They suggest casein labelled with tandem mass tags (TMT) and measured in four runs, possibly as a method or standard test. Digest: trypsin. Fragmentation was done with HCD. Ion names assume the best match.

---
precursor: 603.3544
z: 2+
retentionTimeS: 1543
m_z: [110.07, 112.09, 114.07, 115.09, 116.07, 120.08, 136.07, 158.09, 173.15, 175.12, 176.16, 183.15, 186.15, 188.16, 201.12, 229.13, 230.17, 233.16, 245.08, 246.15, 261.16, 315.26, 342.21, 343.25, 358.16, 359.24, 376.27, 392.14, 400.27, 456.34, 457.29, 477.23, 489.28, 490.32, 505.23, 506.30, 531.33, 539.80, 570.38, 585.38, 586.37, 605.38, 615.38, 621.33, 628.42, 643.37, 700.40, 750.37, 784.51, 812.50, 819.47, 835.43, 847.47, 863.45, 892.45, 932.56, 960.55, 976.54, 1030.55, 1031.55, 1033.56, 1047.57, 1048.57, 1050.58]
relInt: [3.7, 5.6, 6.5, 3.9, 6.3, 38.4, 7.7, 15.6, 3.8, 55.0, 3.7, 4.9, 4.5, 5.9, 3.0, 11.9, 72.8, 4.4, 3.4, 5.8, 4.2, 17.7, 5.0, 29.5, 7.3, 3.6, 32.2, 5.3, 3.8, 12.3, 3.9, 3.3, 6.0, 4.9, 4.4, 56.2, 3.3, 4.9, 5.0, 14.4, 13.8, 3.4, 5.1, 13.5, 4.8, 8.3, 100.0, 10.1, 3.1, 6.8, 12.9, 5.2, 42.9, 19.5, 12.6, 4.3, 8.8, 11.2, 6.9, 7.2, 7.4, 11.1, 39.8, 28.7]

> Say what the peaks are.
175.12 (y1) | 246.15 (y2) | 359.24 (y3) | 506.30 (y4) | 621.33 (y5) | 750.37 (y6) | 863.45 (y7) | 343.25 (b1) | 456.34 (b2) | 585.38 (b3) | 700.40 (b4) | 847.47 (b5) | 960.55 (b6) | 158.09 (y1-17) | 229.13 (y2-17) | 342.21 (y3-17) | 489.28 (y4-17) | 315.26 (a1) | 819.47 (a5) | 932.56 (a6) | 233.16 (internal FL-28) | 245.08 (internal ED) | 261.16 (internal FL) | 358.16 (internal IED) | 392.14 (internal EDF) | 505.23 (internal IEDF) | 112.09 (immonium R-17) | 120.08 (immonium F) | 230.17 (intact tag)

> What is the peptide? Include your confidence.
(tmt)-LIEDFLAR
Chance of being right: 99%

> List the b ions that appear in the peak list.
b1, b2, b3, b4, b5 and b6.

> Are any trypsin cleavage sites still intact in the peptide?
The peptide contains none.

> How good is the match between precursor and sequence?
Calculated m/z: 603.3582; error: -6.3 ppm.

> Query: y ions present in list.
y1, y2, y3, y4, y5, y6 and y7.